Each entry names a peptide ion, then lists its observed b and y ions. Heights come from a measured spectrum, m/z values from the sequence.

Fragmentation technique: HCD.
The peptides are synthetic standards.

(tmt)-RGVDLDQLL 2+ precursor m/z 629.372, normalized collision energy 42
132.102 4 y1
245.186 3 y2
329.198 53 b4²⁺
385.740 4 b5²⁺
443.253 100 b6²⁺
507.283 20 b7²⁺
542.361 1 b3
657.388 10 b4
770.472 1 b5
885.499 16 b6
1013.558 4 b7

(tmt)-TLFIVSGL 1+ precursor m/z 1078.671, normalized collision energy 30
331.218 18 b1
444.302 37 b2
591.370 97 b3
704.454 100 b4
803.523 71 b5
890.555 30 b6
947.576 10 b7

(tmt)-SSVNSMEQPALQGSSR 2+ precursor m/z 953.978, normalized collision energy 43
175.119 41 y1
262.151 15 y2
317.202 66 b1
349.183 7 y3
404.234 100 b2
406.204 28 y4
503.303 41 b3
534.263 22 y5
617.346 62 b4
647.347 11 y6
704.378 61 b5
718.384 7 y7
815.437 54 y8
835.418 30 b6
943.496 28 y9
964.461 42 b7
1072.538 10 y10
1092.519 30 b8
1203.579 5 y11
1260.609 5 b10
1290.611 11 y12
1404.654 9 y13
1503.722 3 y14

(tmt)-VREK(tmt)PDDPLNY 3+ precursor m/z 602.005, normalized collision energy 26
182.081 5 y1
296.124 9 y2
486.324 2 b4²⁺
506.261 21 y4
592.364 33 b6²⁺
621.288 4 y5
649.877 100 b7²⁺
698.403 4 b8²⁺
754.945 16 b9²⁺
811.967 11 b10²⁺

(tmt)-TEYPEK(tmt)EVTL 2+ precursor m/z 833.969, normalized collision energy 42
233.150 3 y2
331.218 34 b1
332.218 3 y3
460.260 100 b2
461.261 10 y4
603.842 12 b6²⁺
604.342 5 y8²⁺
623.324 43 b3
668.363 30 b7²⁺
668.864 13 y9²⁺
717.898 6 b8²⁺
720.377 4 b4
768.422 2 b9²⁺
818.518 10 y5
849.419 12 b5
947.561 3 y6
1044.614 18 y7
1207.677 5 y8
1335.720 1 b7
1336.720 2 y9

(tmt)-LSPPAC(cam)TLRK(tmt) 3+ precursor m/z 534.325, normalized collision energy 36
266.692 1 y2²⁺
323.234 6 y3²⁺
343.254 37 b1
373.758 4 y4²⁺
376.276 40 y1
430.286 55 b2
453.773 2 y5²⁺
489.292 1 y6²⁺
527.339 4 b3
537.818 11 y7²⁺
586.345 93 y8²⁺
613.350 10 b9²⁺
629.861 100 y9²⁺
695.429 33 b5
746.509 2 y4
855.460 8 b6
906.539 3 y5
956.507 6 b7
977.576 4 y6
1069.591 2 b8
1074.629 13 y7
1171.682 8 y8
1258.714 4 y9

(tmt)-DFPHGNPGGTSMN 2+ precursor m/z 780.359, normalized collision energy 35
133.061 16 y1
264.101 8 y2
345.197 57 b1
449.224 100 b6²⁺
492.266 68 b2
497.751 12 b7²⁺
526.262 20 b8²⁺
554.772 21 b9²⁺
589.318 20 b3
605.296 7 b10²⁺
648.812 8 b11²⁺
663.277 24 y7
726.377 30 b4
783.399 23 b5
897.442 59 b6
1051.516 5 b8

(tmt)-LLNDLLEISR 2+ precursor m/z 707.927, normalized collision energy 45
175.119 88 y1
262.151 20 y2
343.254 65 b1
375.235 41 y3
456.338 23 b2
504.278 9 y4
570.381 16 b3
617.362 9 y5
685.408 100 b4
730.446 35 y6
798.492 27 b5
911.576 8 b6
959.516 3 y8
1040.619 5 b7
1072.600 3 y9
1240.735 4 b9

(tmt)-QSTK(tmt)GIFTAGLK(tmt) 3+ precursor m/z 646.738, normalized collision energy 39
120.081 17 imm. F
358.229 43 b1
376.276 100 y1
445.261 29 b2
452.287 23 b4²⁺
480.798 57 b5²⁺
489.360 18 y2
537.340 35 b6²⁺
546.308 13 b3
546.381 54 y3
610.874 22 b7²⁺
617.418 46 y4
661.398 26 b8²⁺
696.916 20 b9²⁺
718.466 39 y5
725.427 28 b10²⁺
781.969 8 b11²⁺
790.992 18 y11²⁺
865.534 35 y6
903.566 8 b4
960.588 13 b5
978.619 7 y7
1035.640 26 y8
1073.672 7 b6

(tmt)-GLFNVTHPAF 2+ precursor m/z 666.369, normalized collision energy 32
166.086 3 y1
237.123 7 y2
287.192 2 b1
334.176 55 y3
400.276 5 b2
471.235 4 y4
499.785 30 b7²⁺
547.344 8 b3
548.311 6 b8²⁺
572.283 2 y5
583.830 23 b9²⁺
661.387 31 b4
760.456 38 b5
861.503 100 b6
998.562 49 b7

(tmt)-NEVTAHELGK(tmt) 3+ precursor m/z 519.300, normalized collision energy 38
344.213 6 b1
376.276 16 y1
406.745 23 y5²⁺
433.297 100 y2
441.238 52 b6²⁺
473.256 30 b2
505.759 45 b7²⁺
546.381 91 y3
562.301 4 b8²⁺
572.324 21 b3
590.812 1 b9²⁺
673.372 37 b4
675.424 50 y4
744.409 75 b5
812.483 5 y5
881.468 2 b6
883.520 1 y6
984.568 1 y7